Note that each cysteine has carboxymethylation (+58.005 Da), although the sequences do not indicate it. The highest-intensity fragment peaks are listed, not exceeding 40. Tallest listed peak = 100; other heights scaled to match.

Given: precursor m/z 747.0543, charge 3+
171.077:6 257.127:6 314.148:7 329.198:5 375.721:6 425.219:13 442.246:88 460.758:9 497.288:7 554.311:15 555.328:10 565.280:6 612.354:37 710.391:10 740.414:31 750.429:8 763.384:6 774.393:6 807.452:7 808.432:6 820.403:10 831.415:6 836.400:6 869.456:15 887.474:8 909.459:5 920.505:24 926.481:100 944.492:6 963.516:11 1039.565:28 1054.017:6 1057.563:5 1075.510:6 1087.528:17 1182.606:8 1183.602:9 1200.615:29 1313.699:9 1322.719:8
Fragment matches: 329.198 is y3 +GPR, 442.246 is y4 +P[+15.9949], 555.328 is y5 +I, 612.354 is y6 +G, 740.414 is y7 +Q, 869.456 is y8 +E, 926.481 is y9 +G, 1039.565 is y10 +I, 1322.719 is y13 +P[+15.9949]GL, 710.391 is y14++ +P, 963.516 is y20++, 257.127 is b3 +GAQ, 314.148 is b4 +G, 565.280 is b7 +PPG, 763.384 is b9 +PT, 820.403 is b10 +G, 1087.528 is b13 +PP[+15.9949]G, 1200.615 is b14 +L, 1313.699 is b15 +I, 425.219 is y4-NH3, 909.459 is y9-NH3, 1182.606 is b14-H2O, 171.077 is internal P[+15.9949]G, 1183.602 is b14-H2O isotope
Proposed sequence: GAQGPPGPTGPP[+15.9949]GLIGEQGIP[+15.9949]GPR (medium)

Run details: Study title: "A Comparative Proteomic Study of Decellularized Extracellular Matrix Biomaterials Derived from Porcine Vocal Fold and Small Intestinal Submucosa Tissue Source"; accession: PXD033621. Sample from Sus scrofa. The digesting enzyme was trypsin. Note that the instrument was Orbitrap Fusion.